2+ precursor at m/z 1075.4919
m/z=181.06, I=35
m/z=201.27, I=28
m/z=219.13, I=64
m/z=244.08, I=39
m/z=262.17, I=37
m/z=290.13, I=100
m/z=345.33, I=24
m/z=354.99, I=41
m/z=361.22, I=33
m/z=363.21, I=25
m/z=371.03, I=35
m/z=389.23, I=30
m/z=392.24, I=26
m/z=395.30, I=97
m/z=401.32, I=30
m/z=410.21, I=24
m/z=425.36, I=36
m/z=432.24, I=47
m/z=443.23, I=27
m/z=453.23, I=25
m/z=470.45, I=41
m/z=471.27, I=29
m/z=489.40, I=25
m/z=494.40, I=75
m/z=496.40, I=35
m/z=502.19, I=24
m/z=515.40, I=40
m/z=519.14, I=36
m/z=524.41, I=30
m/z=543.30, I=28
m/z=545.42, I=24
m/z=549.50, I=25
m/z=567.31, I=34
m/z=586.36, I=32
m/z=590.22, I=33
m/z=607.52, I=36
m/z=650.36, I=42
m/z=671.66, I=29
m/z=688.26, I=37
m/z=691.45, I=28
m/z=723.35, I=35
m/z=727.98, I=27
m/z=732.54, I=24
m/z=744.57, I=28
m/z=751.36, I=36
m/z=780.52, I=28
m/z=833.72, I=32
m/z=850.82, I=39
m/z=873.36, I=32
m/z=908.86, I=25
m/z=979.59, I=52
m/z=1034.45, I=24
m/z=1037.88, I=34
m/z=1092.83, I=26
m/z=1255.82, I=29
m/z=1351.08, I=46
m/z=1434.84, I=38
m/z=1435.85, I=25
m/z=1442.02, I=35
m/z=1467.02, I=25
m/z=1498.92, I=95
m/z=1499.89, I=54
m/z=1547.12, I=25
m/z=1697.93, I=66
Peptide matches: {"AM(+15.99)AYAQGADYLEQDLVM(+15.99)TK": "99%"}
Mods: oxidation on M2 and oxidation on M17; Elemental formula: C92H144N22O33S2; Calculated mass: 2148.9708 Da; Explained intensity: 40%; Bond coverage: 14 of 18; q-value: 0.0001; Observed mass: 2148.969 Da
Peak labels:
m/z=181.06, I=35 [?]
m/z=201.27, I=28 [b2-H2O]
m/z=219.13, I=64 [b2]
m/z=244.08, I=39 [?]
m/z=262.17, I=37 [a3]
m/z=290.13, I=100 [b3]
m/z=345.33, I=24 [?]
m/z=354.99, I=41 [?]
m/z=361.22, I=33 [?]
m/z=363.21, I=25 [?]
m/z=371.03, I=35 [?]
m/z=389.23, I=30 [?]
m/z=392.24, I=26 [?]
m/z=395.30, I=97 [y3]
m/z=401.32, I=30 [?]
m/z=410.21, I=24 [?]
m/z=425.36, I=36 [?]
m/z=432.24, I=47 [?]
m/z=443.23, I=27 [?]
m/z=453.23, I=25 [b4]
m/z=470.45, I=41 [?]
m/z=471.27, I=29 [?]
m/z=489.40, I=25 [?]
m/z=494.40, I=75 [y4]
m/z=496.40, I=35 [?]
m/z=502.19, I=24 [?]
m/z=515.40, I=40 [?]
m/z=519.14, I=36 [?]
m/z=524.41, I=30 [b5]
m/z=543.30, I=28 [?]
m/z=545.42, I=24 [?]
m/z=549.50, I=25 [?]
m/z=567.31, I=34 [?]
m/z=586.36, I=32 [?]
m/z=590.22, I=33 [?]
m/z=607.52, I=36 [y5]
m/z=650.36, I=42 [?]
m/z=671.66, I=29 [?]
m/z=688.26, I=37 [?]
m/z=691.45, I=28 [b7-H2O]
m/z=723.35, I=35 [?]
m/z=727.98, I=27 [?]
m/z=732.54, I=24 [?]
m/z=744.57, I=28 [?]
m/z=751.36, I=36 [?]
m/z=780.52, I=28 [b8]
m/z=833.72, I=32 [?]
m/z=850.82, I=39 [y7]
m/z=873.36, I=32 [?]
m/z=908.86, I=25 [?]
m/z=979.59, I=52 [y8]
m/z=1034.45, I=24 [?]
m/z=1037.88, I=34 [?]
m/z=1092.83, I=26 [y9]
m/z=1255.82, I=29 [y10]
m/z=1351.08, I=46 [?]
m/z=1434.84, I=38 [?]
m/z=1435.85, I=25 [?]
m/z=1442.02, I=35 [y12]
m/z=1467.02, I=25 [?]
m/z=1498.92, I=95 [y13]
m/z=1499.89, I=54 [y13 isotope]
m/z=1547.12, I=25 [?]
m/z=1697.93, I=66 [y15]

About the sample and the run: Proteolysis: trypsin. Spectra were acquired by HCD fragmentation. Fragments were measured at unit resolution, so match them within 0.5 m/z.